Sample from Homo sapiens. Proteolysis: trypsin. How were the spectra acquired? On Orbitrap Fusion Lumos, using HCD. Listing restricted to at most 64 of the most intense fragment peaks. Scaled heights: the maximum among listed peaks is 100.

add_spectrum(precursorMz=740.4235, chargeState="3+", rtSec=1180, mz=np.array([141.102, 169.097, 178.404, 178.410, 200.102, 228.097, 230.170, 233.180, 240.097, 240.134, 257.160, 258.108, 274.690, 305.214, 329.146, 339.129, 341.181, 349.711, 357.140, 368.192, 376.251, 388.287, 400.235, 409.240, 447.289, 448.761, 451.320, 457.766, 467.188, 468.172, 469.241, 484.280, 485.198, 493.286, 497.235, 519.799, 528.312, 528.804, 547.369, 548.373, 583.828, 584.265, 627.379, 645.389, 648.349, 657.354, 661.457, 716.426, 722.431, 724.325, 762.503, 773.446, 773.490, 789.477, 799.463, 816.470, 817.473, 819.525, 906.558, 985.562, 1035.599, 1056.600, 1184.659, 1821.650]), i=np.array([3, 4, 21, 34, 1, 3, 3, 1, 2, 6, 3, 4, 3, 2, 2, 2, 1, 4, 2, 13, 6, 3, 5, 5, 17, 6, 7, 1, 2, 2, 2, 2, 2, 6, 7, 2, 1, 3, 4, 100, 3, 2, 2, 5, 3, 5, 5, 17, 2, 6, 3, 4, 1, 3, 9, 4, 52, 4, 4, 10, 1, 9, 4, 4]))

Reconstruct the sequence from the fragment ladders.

Precursor at m/z 740.4235 and 3+, hence neutral mass 2218.249 Da.

y series, read from the C-terminus, starting from water plus a proton (19.018):
y1 451.320: +432.302 = K(+304.21)
y2 548.373: +97.053 = P
y3 661.457: +113.084 = L/I
y4 762.503: +101.046 = T
y5 819.525: +57.022 = G
y6 906.558: +87.033 = S
y7 1035.599: +129.041 = E
MH+ - last y ion: 1183.66 = an unread stretch

The b-ion series, read from the N-terminus, with a start of 1.007 (one proton):
b1 376.251: +375.244 = A with the terminal +304.21
b2 447.289: +71.038 = A
b4 645.389: +198.100 = tentatively P + T, order unknown
b5 716.426: +71.037 = A
b6 817.473: +101.047 = T
b8 985.562: +168.089 = tentatively A + P, order unknown
b9 1056.600: +71.038 = A
b10 1184.659: +128.059 = Q

That gives [+304.2071]-AA<gap 198.100>AT<gap 168.089>AQESGTLPK[+304.2071]; these steps do not settle the rest. Mass does not tell L from I, so L stands for either.

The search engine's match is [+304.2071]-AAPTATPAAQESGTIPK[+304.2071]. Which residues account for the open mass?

198.100 Da is PT, whose residues add up to 198.100.
168.089 Da is PA, whose residues add up to 168.090.
Whole peptide: calculated 2218.245 Da, measured 2218.249.

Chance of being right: 99%
What each peak is: 141.102: int AP-CO, 169.097: int AP, 200.102: int AQ, 240.097: int QE-H2O, 240.134: int PAA, 258.108: int QE, 274.690: y2++, 305.214: cleaved tag, 329.146: int AQE, 341.181: int APTA, 368.192: int PAAQ, 376.251: b1+, 447.289: b2+, 451.320: y1+, 497.235: int PAAQE, 548.373: y2+, 584.265: int PAAQES, 627.379: b4-H2O+, 645.389: b4+, 661.457: y3+, 716.426: b5+, 762.503: y4+, 789.477: a6+, 799.463: b6-H2O+, 817.473: b6+, 819.525: y5+, 906.558: y6+, 985.562: b8+, 1035.599: y7+, 1056.600: b9+, 1184.659: b10+